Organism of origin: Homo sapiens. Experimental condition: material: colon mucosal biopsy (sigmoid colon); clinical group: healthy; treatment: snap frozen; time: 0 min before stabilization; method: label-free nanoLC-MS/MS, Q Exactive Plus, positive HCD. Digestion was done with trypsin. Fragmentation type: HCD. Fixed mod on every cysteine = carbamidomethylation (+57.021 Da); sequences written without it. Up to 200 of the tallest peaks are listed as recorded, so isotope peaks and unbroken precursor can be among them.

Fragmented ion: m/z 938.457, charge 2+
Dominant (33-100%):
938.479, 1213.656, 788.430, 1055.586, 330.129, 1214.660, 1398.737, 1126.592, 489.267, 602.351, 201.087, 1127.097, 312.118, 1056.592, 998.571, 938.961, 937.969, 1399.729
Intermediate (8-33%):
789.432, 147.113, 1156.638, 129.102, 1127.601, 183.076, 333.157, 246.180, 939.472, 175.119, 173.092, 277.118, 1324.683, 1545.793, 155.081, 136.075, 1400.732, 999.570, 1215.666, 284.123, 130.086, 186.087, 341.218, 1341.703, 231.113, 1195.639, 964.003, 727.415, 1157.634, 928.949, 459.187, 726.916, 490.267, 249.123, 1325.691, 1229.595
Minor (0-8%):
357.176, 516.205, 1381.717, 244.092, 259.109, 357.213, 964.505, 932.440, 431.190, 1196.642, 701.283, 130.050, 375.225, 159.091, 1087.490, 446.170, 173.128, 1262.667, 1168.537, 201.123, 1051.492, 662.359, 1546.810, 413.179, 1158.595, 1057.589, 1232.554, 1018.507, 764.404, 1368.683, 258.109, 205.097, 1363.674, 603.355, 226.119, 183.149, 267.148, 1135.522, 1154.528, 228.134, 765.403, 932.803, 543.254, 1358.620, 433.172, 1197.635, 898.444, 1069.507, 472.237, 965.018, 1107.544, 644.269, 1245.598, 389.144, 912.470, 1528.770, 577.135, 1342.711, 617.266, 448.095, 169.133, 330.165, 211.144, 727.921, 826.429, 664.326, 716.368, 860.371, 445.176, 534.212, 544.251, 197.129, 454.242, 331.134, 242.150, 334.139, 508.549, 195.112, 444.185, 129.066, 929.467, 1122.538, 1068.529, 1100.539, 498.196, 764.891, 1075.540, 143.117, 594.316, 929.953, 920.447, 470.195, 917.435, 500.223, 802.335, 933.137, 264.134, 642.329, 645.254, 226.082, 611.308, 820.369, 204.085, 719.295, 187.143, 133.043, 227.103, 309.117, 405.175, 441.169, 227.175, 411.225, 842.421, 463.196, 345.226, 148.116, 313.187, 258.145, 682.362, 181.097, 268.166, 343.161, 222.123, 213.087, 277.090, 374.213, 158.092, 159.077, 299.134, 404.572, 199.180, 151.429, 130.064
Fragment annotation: 1213.66 is y11, 788.43 is y6, 1055.59 is y9, 330.13 is b3, 1214.66 is y11 iso1, 1398.74 is y13, 489.27 is y4, 602.35 is y5, 201.09 is b2, 312.12 is b3-H2O, 1056.59 is y9 iso1, 998.57 is y8, 937.97 is precursor(2+), 1399.73 is y13 iso1, 789.43 is y6 iso1, 147.11 is y1, 1156.64 is y10, 129.10 is y1-H2O, 183.08 is b2-H2O, 333.16 is int FGQ, 246.18 is y2, 173.09 is a2, 277.12 is int EF, 1324.68 is y12-NH3, 1545.79 is y14, 155.08 is int GP, 1400.73 is y13 iso2, 999.57 is y8 iso1, 1215.67 is y11 iso2, 130.09 is y1-NH3, 186.09 is int GQ, 1341.70 is y12, 1195.64 is y11-H2O, 1157.63 is y10 iso1, 459.19 is b4-H2O, 490.27 is y4 iso1, 249.12 is int EF-CO, 1325.69 is y12-NH3 iso1, 357.18 is int LNE, 516.21 is b5-H2O, 1381.72 is y13-NH3, 244.09 is int NE, 259.11 is int EF-H2O, 357.21 is y3-H2O, 1196.64 is y11-H2O iso1, 701.28 is b7-H2O, 375.23 is y3, 159.09 is immonium W, 1087.49 is b11, 662.36 is y12-H2O(2+), 1057.59 is y9 iso2, 764.40 is y14-H2O(2+), 205.10 is int FG, 603.36 is y5 iso1, 183.15 is int PI-CO, 228.13 is int LN, 543.25 is int WLNE, 1197.64 is y11-H2O iso2, 1069.51 is b11-H2O, 472.24 is y4-NH3, 644.27 is b6-H2O, 1528.77 is y14-NH3, 1342.71 is y12 iso1, 211.14 is int PI, 534.21 is b5, 454.24 is int GPIW, 331.13 is b3 iso1, 334.14 is int EFG, 764.89 is y14-NH3(2+), 802.34 is b8-H2O, 645.25 is b6-NH3, 226.08 is int NE-H2O, 719.30 is b7, 405.18 is int AEFG, 148.12 is y1 iso1, 268.17 is int GPI, 343.16 is int NEV, 158.09 is int GQ-CO, 159.08 is int GT
Top candidate: EAEFGQGTGPIWLNEVK with an M+1 precursor (fairly high)
Modified residues: none; Source protein: Scavenger receptor cysteine-rich type 1 protein M130 (CD163, Q86VB7); Residues: 981-997; Residues whose order the peaks leave open: E1-A2, P10-I11